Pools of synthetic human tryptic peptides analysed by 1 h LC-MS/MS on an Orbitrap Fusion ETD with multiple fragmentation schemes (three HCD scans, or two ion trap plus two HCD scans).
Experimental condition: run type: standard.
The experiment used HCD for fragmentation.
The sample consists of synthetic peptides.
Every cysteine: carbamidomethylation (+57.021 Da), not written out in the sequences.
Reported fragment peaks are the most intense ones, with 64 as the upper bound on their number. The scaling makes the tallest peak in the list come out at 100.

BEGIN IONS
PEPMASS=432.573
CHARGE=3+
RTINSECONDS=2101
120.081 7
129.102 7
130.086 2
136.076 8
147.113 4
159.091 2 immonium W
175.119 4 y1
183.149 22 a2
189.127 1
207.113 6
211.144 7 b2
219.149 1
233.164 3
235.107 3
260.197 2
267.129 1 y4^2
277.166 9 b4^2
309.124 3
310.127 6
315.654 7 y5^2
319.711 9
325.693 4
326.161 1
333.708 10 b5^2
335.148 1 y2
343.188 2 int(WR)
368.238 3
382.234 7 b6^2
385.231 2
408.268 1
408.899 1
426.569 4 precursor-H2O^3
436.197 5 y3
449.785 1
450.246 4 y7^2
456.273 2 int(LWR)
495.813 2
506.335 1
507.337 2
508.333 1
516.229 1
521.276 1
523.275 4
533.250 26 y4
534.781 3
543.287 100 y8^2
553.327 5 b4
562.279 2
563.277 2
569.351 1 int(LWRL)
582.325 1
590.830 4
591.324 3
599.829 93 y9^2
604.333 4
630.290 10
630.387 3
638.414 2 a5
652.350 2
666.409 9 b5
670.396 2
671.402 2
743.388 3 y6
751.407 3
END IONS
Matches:
1. PLWRLPPTCR | 99%
Modifications: only the fixed ones
Molecular formula: C59H94N18O13S
Monoisotopic mass: 1294.6968 Da
Explained intensity: 72%
Observed mass: 1294.697 Da